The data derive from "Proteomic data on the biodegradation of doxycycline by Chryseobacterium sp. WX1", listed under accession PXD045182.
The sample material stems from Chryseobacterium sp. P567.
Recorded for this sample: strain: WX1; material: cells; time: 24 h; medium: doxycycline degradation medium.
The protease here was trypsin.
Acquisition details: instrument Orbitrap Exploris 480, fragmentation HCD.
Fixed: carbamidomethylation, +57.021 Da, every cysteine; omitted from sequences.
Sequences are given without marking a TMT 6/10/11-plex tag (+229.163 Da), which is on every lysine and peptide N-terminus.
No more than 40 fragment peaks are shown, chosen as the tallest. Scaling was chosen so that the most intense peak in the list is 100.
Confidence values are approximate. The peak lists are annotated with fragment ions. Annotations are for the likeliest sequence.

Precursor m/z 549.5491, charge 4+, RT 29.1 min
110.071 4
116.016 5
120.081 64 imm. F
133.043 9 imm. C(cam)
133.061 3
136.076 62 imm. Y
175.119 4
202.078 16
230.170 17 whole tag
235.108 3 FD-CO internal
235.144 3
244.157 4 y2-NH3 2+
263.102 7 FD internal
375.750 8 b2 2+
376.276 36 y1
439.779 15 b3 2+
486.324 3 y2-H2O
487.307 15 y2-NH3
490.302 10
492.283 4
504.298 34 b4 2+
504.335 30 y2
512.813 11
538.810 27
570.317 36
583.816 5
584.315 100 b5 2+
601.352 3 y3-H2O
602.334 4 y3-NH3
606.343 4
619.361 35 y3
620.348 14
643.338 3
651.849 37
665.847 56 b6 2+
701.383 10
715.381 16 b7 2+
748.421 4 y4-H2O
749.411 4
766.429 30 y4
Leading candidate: KYQECYVFDQK
Match confidence: 99%
Modifications: only the fixed ones | Chemical formula: C92[13C]12H158N19[15N]3O27S | Intensity explained: 74% | Bond coverage: 9 of 10 | Source protein: Adenosine kinase (EU348_09925, A0A411DMC6) | Position in protein: 129-139